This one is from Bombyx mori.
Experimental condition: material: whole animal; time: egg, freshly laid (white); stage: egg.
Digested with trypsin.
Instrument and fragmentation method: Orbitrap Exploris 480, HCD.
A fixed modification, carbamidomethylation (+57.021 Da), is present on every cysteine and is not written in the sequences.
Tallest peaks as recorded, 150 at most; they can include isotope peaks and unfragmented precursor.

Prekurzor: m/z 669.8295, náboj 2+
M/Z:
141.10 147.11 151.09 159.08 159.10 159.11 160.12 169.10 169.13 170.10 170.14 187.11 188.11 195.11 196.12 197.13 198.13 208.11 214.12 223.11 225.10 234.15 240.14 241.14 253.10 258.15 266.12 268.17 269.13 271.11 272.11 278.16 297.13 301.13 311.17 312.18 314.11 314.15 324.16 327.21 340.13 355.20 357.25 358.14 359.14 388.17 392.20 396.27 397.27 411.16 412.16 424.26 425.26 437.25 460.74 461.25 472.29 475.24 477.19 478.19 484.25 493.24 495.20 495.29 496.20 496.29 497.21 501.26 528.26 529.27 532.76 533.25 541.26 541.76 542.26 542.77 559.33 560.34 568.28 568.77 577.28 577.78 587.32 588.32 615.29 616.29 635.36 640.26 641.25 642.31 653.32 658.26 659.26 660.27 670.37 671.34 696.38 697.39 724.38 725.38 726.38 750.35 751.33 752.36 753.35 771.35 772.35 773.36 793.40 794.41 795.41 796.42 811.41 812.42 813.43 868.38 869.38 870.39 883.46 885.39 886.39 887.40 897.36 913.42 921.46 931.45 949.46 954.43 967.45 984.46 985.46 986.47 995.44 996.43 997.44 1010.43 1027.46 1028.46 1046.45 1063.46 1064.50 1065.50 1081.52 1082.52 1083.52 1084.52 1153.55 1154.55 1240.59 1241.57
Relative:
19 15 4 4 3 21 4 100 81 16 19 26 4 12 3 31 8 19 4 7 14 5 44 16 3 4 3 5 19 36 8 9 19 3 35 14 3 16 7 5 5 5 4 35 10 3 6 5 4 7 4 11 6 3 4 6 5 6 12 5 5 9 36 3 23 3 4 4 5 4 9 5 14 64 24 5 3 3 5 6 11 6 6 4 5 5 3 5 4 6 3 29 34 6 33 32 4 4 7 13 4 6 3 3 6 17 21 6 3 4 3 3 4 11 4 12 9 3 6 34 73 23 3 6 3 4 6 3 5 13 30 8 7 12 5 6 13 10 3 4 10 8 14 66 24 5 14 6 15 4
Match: VSAPVNLYHSHD [99%]
Modified residues: none; Molecular formula: C59H87N17O19; Explained intensity: 36%; Bond coverage: 9 of 11; Protein: Egg-specific protein (693022, Q17219); Location: 490-501; Precursor neutral mass: 1337.644 Da; Peptide ends: one end was not made by the enzyme; Order taken from the database: V1-S2, H11-D12
Ion assignments: a2+ (159.11) | a2+ 13C (160.12) | b2-H2O+ (169.10) | b2-H2O+ 13C (170.10) | b2+ (187.11) | b2+ 13C (188.11) | b3-H2O+ (240.14) | b3-H2O+ 13C (241.14) | y2-H2O+ (253.10) | b3+ (258.15) | int(APV) (268.17) | y2+ (271.11) | y2+ 13C (272.11) | int(PVN) (311.17) | int(PVN) 13C (312.18) | a4+ (327.21) | y3-H2O+ (340.13) | b4+ (355.20) | y3+ (358.14) | y3+ 13C (359.14) | int(YHS) (388.17) | int(PVNL) (424.26) | int(PVNL) 13C (425.26) | y4-H2O+ (477.19) | y4-H2O+ 13C (478.19) | y4+ (495.20) | y4+ 13C (496.20) | y4+ 13C2 (497.21) | int(NLYH) (528.26) | y9++ (541.26) | int(PVNLY) (587.32) | int(PVNLY) 13C (588.32) | y5-H2O+ (640.26) | y5+ (658.26) | y6+ (771.35) | y7+ (885.39) | y8+ (984.46) | y9-NH3+ (1064.50) | y9-NH3+ 13C (1065.50) | y9+ (1081.52)